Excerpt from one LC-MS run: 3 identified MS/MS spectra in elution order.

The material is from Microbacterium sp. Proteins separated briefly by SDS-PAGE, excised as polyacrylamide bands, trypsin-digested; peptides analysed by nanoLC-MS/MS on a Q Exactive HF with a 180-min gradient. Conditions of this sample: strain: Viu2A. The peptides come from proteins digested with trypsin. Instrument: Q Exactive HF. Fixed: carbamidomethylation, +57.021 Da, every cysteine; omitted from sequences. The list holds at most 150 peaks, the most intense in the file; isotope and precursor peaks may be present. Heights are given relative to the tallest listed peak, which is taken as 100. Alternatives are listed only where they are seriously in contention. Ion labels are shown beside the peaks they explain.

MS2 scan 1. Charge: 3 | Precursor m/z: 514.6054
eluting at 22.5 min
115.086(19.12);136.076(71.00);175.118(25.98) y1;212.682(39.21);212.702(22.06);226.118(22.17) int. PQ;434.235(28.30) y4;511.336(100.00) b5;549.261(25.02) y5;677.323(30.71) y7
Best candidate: ARVIAPQEGADASTR (fairly confident, 90%)
Intensity explained: 61%

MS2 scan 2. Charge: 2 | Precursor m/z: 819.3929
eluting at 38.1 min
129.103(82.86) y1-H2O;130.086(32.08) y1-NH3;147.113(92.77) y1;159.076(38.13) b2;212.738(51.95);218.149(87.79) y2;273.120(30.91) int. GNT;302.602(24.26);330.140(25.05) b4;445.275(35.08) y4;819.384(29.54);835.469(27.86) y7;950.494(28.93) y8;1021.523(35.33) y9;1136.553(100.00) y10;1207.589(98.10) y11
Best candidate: ASGNTADADKFDNLAK (confident, 99%)
Intensity explained: 87%

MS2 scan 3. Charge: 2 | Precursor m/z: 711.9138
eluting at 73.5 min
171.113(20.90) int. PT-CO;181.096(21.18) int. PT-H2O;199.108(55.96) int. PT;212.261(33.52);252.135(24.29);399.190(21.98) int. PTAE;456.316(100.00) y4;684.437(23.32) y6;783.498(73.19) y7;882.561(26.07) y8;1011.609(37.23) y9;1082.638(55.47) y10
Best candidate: AAPTAEVVVEPLVK (fairly confident, 90%)
Intensity explained: 88%